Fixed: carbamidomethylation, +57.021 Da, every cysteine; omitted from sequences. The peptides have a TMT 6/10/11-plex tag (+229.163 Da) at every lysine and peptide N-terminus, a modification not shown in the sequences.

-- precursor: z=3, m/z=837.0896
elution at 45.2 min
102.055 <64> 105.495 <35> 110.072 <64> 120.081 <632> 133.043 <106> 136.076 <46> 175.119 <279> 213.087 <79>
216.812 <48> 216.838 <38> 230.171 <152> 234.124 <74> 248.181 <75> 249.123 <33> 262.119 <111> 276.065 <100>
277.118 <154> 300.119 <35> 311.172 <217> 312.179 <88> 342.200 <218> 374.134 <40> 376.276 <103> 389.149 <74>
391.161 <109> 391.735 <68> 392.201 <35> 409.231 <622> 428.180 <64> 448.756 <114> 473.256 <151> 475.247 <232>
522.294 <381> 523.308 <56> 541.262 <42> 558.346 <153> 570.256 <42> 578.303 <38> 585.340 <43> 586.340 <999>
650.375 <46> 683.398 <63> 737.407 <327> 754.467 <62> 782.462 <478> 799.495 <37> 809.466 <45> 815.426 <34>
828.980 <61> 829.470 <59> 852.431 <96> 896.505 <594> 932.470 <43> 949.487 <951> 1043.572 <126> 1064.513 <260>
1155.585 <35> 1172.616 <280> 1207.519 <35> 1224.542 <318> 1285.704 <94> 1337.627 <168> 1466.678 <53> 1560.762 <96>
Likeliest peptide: ENLPVNFELCDPDSQLPHR
Reliability: strong, 90%
Could also be: none in contention
Modifications: only the fixed ones
Calculated mass: 2508.2270 Da
Backbone bonds with an ion: 16 of 18
From protein: Interferon-induced, double-stranded RNA-activated protein kinase (Eif2ak2, Q63184)
Location: 107-125
Fragment annotation: 102.055 (imm. E); 110.072 (imm. H); 120.081 (imm. F); 133.043 (imm. C(cam)); 175.119 (y1); 213.087 (internal-DP); 230.171 (tag ion); 234.124 (internal-NF-CO); 249.123 (internal-FE-CO); 262.119 (internal-NF); 276.065 (internal-CD); 277.118 (internal-FE); 300.119 (internal-PDS); 311.172 (internal-PVN); 312.179 (y2); 389.149 (internal-LCD); 391.161 (internal-NFE); 392.201 (y3-NH3); 409.231 (y3); 428.180 (internal-PDSQ); 473.256 (b2); 475.247 (y8++); 541.262 (internal-PDSQL); 558.346 (a3); 586.340 (b3); 650.375 (y5); 683.398 (b4); 737.407 (y6); 754.467 (a5); 782.462 (b5); 852.431 (y7); 896.505 (b6); 949.487 (y8); 1043.572 (b7); 1064.513 (y9); 1155.585 (b8-NH3); 1172.616 (b8); 1207.519 (y10-NH3); 1224.542 (y10); 1285.704 (b9); 1337.627 (y11); 1466.678 (y12); 1560.762 (b11)

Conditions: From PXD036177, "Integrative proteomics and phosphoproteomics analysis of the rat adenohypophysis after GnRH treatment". Taxon: Rattus norvegicus. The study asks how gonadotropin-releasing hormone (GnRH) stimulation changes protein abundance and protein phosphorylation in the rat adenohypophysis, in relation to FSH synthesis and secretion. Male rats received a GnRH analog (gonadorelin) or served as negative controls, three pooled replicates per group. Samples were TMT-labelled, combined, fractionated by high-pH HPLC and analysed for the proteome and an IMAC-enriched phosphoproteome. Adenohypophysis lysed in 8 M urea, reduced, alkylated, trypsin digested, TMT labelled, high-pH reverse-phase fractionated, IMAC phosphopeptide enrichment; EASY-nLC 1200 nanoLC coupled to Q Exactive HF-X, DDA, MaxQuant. Sample details: material: adenohypophysis; multiplexed conditions: negative control and GnRH (gonadorelin) treated. Peptides were generated by digestion with trypsin. The fragments were produced by HCD.